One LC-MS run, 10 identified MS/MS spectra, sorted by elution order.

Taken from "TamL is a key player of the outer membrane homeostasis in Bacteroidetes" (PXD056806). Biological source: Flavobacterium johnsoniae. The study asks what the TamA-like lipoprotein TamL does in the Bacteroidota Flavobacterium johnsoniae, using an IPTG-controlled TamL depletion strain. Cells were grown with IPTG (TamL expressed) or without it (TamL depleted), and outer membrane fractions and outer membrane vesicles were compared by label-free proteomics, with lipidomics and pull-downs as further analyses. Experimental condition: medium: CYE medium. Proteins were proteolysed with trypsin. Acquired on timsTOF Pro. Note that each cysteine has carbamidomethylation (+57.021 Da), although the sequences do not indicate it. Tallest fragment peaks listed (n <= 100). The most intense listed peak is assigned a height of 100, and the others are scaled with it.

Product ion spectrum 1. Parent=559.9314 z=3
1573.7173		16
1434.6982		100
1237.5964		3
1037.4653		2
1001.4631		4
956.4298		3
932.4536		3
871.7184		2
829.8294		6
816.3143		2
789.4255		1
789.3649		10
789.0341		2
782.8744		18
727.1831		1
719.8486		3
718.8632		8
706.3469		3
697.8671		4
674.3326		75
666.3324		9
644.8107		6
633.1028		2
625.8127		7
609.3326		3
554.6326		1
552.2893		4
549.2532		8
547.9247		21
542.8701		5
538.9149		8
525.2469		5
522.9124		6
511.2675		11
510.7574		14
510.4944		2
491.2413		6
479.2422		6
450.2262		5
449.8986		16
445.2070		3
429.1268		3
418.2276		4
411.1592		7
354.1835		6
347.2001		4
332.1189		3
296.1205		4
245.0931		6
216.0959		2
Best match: NESPETASRPFDATR 0.90
Molecular formula: C69H108N22O27
Precursor error: -1.8 ppm
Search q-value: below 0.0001
Order not shown by the fragments: N1-E2, E5-T6, A7-R9, P10-D12, A13-R15
Assigned peaks: y3 +ATR = 347.2001 | y6 +PFD = 706.3469 | y9^2 +ASR = 510.7574 | y11^2 +ET = 625.8127 | y12^2 +P = 674.3326 | y13 +S = 1434.6982 | y4-NH3 = 445.2070 | y8-NH3 = 932.4536 | y10-H2O^2 = 552.2893 | b4-NH3 = 411.1592 | a2 = 216.0959

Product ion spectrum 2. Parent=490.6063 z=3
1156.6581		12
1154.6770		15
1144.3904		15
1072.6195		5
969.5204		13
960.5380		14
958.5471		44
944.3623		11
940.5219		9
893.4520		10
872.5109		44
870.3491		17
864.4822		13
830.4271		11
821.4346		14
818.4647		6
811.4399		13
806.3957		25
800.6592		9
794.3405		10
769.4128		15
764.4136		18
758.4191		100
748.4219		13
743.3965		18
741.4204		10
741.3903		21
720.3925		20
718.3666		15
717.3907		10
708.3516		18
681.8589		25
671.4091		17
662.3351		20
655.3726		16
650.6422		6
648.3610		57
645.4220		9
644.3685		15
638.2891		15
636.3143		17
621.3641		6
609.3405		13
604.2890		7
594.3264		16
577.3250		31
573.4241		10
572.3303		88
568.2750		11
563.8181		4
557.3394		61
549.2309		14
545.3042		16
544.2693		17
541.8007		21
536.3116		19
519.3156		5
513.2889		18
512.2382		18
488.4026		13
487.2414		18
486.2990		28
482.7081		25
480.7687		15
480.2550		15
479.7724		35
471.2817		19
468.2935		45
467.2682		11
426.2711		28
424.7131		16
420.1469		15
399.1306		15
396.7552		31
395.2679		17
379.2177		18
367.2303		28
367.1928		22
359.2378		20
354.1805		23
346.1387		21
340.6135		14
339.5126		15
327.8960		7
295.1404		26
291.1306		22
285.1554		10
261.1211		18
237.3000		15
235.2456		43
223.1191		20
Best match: NNVALSLNSAPNKK 0.99
Molecular formula: C62H108N20O21
Precursor error: -1.8 ppm
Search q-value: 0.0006
Order not shown by the fragments: V3-A4, S6-L7, P11-K14
Assigned peaks: y4 = 486.2990 | y5 +A = 557.3394 | y6 +S = 644.3685 | y7 +N = 758.4191 | y9 +SL = 958.5471 | y9^2 = 479.7724 | y10^2 +L = 536.3116 | y12^2 +VA = 621.3641 | y4-H2O = 468.2935 | y7-NH3 = 741.3903 | y9-H2O = 940.5219

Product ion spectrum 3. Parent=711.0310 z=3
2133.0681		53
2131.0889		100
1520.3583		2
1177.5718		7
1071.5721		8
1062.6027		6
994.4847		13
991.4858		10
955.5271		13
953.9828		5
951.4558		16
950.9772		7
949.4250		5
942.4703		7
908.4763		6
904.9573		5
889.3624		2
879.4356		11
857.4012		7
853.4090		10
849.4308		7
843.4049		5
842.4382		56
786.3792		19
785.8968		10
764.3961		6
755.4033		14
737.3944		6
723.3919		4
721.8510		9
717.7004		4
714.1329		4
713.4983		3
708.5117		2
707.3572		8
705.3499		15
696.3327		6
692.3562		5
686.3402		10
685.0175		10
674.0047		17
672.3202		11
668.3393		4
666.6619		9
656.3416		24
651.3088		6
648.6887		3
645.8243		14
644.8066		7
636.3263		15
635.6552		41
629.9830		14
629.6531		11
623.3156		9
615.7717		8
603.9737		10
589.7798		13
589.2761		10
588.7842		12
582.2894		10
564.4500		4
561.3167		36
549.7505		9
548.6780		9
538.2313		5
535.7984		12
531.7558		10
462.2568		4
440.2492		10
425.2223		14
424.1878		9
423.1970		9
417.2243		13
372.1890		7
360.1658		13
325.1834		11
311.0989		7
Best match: INPHVMAGGNANISVGHIDSK 0.99
Molecular formula: C90H147N29O29S
Precursor error: +3.4 ppm
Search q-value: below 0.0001
Order not shown by the fragments: I1-P3, H4-V5, A7-N10, G16-H17, I18-K21
Assigned peaks: y4 = 462.2568 | y6 +GH = 656.3416 | y7 +V = 755.4033 | y8 +S = 842.4382 | y9 +I = 955.5271 | y16^2 = 785.8968 | b3 +INP = 325.1834 | b5 +HV = 561.3167 | b6 +M = 692.3562 | b10 = 991.4858 | b11^2 +A = 531.7558 | b12^2 +N = 588.7842 | y5-NH3 = 582.2894 | y7-H2O = 737.3944 | b13-H2O^2 = 636.3263 | precursor-NH3^3 = 705.3499 | precursor = 2131.0889 | internal-GHID = 423.1970

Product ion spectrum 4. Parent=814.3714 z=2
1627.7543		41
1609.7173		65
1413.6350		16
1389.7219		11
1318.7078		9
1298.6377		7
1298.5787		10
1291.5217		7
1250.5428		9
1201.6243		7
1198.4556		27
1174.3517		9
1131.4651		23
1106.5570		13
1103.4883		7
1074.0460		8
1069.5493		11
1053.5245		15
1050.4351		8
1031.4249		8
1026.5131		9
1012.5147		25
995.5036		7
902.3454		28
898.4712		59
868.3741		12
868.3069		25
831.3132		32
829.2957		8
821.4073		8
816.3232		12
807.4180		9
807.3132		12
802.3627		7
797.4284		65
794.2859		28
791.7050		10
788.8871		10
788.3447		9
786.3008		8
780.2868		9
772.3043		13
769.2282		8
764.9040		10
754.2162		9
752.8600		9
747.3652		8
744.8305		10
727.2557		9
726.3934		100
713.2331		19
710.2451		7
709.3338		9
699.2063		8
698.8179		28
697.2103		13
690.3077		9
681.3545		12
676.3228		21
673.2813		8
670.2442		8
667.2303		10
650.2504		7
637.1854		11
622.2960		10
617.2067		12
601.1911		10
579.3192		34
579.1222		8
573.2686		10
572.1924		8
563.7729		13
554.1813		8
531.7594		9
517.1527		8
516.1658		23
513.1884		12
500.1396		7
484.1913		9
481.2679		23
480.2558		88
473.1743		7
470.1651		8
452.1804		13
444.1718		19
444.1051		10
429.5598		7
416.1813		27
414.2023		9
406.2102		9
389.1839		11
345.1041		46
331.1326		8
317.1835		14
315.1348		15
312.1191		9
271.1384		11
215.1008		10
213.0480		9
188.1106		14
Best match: DVDNDGNTAFVYAAR 0.99
Molecular formula: C69H102N20O26
Precursor error: +0.5 ppm
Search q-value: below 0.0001
Order not shown by the fragments: D1-V2, Y12-R15
Assigned peaks: y4 = 480.2558 | y5 +V = 579.3192 | y6 +F = 726.3934 | y7 +A = 797.4284 | y8 +T = 898.4712 | y9 +N = 1012.5147 | y10 +G = 1069.5493 | y12 +ND = 1298.6377 | y13 +D = 1413.6350 | b2 +DV = 215.1008 | b4 +DN = 444.1718 | b8 = 831.3132 | b9 +A = 902.3454 | y9-NH3 = 995.5036 | y13-NH3^2 = 698.8179 | b3-H2O = 312.1191 | b7-NH3 = 713.2331 | b10-H2O = 1031.4249 | b11-NH3 = 1131.4651 | internal-DND = 345.1041

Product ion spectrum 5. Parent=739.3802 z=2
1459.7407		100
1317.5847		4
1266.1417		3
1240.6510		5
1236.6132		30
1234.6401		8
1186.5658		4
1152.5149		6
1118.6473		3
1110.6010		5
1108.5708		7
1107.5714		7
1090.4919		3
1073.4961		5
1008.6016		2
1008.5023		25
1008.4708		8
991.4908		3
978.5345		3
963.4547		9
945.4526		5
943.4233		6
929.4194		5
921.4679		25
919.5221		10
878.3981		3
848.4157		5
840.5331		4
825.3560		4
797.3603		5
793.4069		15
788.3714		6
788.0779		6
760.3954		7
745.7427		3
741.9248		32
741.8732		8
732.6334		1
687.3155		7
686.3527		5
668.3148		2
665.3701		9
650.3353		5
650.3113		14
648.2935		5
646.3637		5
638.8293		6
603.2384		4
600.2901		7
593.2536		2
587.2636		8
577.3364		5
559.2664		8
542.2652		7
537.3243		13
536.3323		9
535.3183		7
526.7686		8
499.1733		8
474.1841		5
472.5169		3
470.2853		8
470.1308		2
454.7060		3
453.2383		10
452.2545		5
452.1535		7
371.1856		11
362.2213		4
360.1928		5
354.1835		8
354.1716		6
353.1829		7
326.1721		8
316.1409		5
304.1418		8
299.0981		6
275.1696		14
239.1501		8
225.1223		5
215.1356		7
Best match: QLEVSQEEFIQK 0.99
Molecular formula: C65H104N16O23
Precursor error: -0.1 ppm
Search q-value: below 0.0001
Order not shown by the fragments: Q1-L2, Q11-K12
Assigned peaks: y2 +QK = 275.1696 | y4 +FI = 535.3183 | y6 +EE = 793.4069 | y7 +Q = 921.4679 | y8 +S = 1008.5023 | y9 +V = 1107.5714 | y10 +E = 1236.6132 | b3 +QLE = 371.1856 | b8 = 943.4233 | b9 +F = 1090.4919 | y5-H2O = 646.3637 | y8-NH3 = 991.4908 | b2-NH3 = 225.1223 | b3-H2O = 353.1829 | b3-NH3 = 354.1716 | b4-H2O = 452.2545 | b4-NH3 = 453.2383 | b6-NH3 = 668.3148 | b7-NH3 = 797.3603 | b9-NH3 = 1073.4961 | b10-NH3 = 1186.5658 | internal-SQEE = 474.1841 | y9 iso1 = 1108.5708

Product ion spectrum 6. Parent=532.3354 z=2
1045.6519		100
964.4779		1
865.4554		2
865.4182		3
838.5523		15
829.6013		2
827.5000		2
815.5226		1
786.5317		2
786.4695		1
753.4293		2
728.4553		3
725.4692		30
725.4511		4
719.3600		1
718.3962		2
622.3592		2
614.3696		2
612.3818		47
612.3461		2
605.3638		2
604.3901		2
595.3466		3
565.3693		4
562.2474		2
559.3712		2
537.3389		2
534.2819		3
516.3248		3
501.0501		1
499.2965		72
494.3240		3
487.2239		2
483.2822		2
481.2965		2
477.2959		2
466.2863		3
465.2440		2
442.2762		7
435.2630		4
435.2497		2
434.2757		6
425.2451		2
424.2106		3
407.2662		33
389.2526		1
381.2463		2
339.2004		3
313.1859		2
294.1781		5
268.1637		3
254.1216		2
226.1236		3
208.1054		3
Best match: QPIIIGPLGR 0.99
Molecular formula: C49H86N14O12
Precursor error: +1.2 ppm
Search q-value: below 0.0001
Order not shown by the fragments: Q1-P2, P7-R10
Assigned peaks: y4 = 442.2762 | y5 +G = 499.2965 | y6 +I = 612.3818 | y7 +I = 725.4692 | y8 +I = 838.5523 | b3 +QPI = 339.2004 | b5 +II = 565.3693 | y4-NH3 = 425.2451 | y6-NH3 = 595.3466 | b2-H2O = 208.1054 | b4-H2O = 434.2757 | b4-NH3 = 435.2630 | b6-NH3 = 605.3638 | internal-IGP = 268.1637 | internal-IIGP = 381.2463

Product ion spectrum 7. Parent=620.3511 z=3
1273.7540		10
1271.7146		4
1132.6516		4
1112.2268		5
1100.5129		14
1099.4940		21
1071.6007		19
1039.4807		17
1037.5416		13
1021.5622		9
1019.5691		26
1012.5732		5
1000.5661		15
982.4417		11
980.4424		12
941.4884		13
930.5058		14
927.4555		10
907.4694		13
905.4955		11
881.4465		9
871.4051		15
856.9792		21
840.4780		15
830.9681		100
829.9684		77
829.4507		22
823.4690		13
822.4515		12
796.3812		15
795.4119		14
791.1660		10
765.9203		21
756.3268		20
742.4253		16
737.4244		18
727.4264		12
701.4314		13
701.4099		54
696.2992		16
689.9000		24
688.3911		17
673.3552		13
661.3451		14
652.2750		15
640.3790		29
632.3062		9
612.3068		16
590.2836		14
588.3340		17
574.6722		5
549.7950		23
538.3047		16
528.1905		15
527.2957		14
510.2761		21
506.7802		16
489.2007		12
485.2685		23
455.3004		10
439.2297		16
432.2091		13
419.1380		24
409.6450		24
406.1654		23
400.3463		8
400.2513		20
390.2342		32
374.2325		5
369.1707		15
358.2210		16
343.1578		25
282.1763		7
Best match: SIANVNKLNGFLVDQVK 0.99
Molecular formula: C83H139N23O25
Precursor error: +0.1 ppm
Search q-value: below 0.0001
Order not shown by the fragments: S1-I2, A3-N4, N6-K7, G10-F11, V13-D14, Q15-V16
Assigned peaks: y3 +QVK = 374.2325 | y5 +VD = 588.3340 | y6 +L = 701.4099 | y8 +GF = 905.4955 | y9 +N = 1019.5691 | y9^2 = 510.2761 | y10 +L = 1132.6516 | y13^2 +VNK = 737.4244 | y15^2 +AN = 829.9684 | b5 = 485.2685 | b8 +NKL = 840.4780 | b12 = 1271.7146 | b16^2 = 856.9792 | b4-NH3 = 369.1707 | b8-NH3 = 823.4690 | internal-VDQ = 343.1578 | internal-VNKL = 455.3004

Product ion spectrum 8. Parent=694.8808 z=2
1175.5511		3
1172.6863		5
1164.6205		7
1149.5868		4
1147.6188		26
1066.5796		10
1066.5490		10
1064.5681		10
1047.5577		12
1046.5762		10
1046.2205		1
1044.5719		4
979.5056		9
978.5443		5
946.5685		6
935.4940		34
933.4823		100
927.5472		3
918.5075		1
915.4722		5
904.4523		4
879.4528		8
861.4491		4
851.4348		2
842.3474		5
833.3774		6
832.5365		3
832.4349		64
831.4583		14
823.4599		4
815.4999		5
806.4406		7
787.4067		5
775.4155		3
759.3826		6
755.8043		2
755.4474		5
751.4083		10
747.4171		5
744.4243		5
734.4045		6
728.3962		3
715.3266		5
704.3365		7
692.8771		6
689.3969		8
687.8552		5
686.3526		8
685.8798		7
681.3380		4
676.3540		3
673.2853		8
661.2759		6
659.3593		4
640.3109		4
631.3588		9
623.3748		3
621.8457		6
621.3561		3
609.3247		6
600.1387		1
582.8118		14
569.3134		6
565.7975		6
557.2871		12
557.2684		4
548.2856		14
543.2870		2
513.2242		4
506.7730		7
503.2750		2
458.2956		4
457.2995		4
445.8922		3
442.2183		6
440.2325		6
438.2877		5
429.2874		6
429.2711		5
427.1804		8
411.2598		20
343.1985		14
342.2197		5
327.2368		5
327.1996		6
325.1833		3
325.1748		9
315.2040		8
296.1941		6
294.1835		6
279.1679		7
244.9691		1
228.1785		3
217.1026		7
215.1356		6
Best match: GALTITGNLGNVMK 0.99
Molecular formula: C59H105N17O19S
Precursor error: -1.6 ppm
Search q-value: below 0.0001
Order not shown by the fragments: G1-L3, G10-K14
Assigned peaks: y5 = 548.2856 | y7 +NL = 775.4155 | y8 +G = 832.4349 | y9 +T = 933.4823 | y10 +I = 1046.5762 | y11 +T = 1147.6188 | b4 = 343.1985 | b8 = 728.3962 | y9-H2O = 915.4722 | y11-NH3^2 = 565.7975 | y12-H2O^2 = 621.8457 | b4-H2O = 325.1833 | b9-H2O = 823.4599 | a4 = 315.2040 | precursor-H2O^2 = 685.8798 | internal-LTIT = 429.2711

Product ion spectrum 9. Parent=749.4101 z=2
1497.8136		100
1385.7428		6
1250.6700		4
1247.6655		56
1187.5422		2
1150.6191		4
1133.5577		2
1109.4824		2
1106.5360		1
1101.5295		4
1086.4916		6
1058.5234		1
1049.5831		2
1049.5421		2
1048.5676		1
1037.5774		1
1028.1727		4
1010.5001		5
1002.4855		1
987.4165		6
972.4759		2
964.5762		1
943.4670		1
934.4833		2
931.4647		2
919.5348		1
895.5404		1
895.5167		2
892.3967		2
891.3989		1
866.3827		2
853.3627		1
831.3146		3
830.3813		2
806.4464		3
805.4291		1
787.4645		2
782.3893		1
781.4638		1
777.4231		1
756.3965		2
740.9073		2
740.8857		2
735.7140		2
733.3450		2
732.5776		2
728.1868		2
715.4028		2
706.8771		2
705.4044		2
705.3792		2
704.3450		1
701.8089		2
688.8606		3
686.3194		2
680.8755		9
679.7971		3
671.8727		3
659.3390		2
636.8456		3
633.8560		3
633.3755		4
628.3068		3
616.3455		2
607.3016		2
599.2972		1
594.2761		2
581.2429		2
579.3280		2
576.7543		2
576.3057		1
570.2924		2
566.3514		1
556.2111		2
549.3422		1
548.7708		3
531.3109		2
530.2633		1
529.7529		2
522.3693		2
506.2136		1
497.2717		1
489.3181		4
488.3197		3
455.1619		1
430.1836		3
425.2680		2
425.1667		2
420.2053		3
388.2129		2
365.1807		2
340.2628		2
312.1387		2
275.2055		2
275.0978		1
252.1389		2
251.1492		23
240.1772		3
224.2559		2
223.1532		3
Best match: HLPTMLTTDLSLR 0.99
Molecular formula: C65H112N18O20S
Precursor error: +2.4 ppm
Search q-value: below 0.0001
Order not shown by the fragments: M5-L6, T7-D9, L10-R13
Assigned peaks: y4 = 488.3197 | y7 +TTD = 805.4291 | y9 +ML = 1049.5831 | y10 +T = 1150.6191 | y11 +P = 1247.6655 | y12^2 +L = 680.8755 | b2 +HL = 251.1492 | b9 = 1010.5001 | y12-H2O^2 = 671.8727 | a2 = 223.1532 | precursor-NH3^2 = 740.8857 | precursor = 1497.8136

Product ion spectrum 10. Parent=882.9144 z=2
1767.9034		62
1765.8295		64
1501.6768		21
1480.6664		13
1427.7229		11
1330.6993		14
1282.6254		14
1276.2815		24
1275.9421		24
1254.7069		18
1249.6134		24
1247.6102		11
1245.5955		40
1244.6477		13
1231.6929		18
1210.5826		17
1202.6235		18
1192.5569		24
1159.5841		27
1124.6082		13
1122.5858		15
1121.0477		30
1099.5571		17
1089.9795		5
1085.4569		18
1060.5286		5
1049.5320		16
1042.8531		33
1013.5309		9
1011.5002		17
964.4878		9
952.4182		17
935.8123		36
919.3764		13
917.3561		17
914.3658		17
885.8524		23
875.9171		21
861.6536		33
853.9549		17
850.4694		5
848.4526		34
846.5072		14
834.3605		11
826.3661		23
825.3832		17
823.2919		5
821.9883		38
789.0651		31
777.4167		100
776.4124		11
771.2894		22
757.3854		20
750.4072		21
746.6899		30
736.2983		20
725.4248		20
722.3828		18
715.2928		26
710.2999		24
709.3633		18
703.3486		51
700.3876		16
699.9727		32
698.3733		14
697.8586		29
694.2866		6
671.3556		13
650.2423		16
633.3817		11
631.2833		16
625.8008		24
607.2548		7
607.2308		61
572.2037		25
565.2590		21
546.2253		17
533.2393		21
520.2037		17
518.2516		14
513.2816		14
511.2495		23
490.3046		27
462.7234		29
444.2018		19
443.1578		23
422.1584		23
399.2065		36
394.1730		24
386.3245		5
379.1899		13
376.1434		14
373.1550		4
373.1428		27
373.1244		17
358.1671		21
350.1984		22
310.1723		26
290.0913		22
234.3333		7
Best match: NEEFSFYAPFSELGK 0.99
Molecular formula: C83H113N17O26
Precursor error: +5.7 ppm
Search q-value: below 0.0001
Order not shown by the fragments: N1-E3, F10-K15
Assigned peaks: y7 = 777.4167 | y8 +A = 848.4526 | y9 +Y = 1011.5002 | y11 +SF = 1245.5955 | b3 +NEE = 373.1428 | b4 +F = 520.2037 | b5 +S = 607.2308 | b7 +FY = 917.3561 | b9 +AP = 1085.4569 | b6-H2O = 736.2983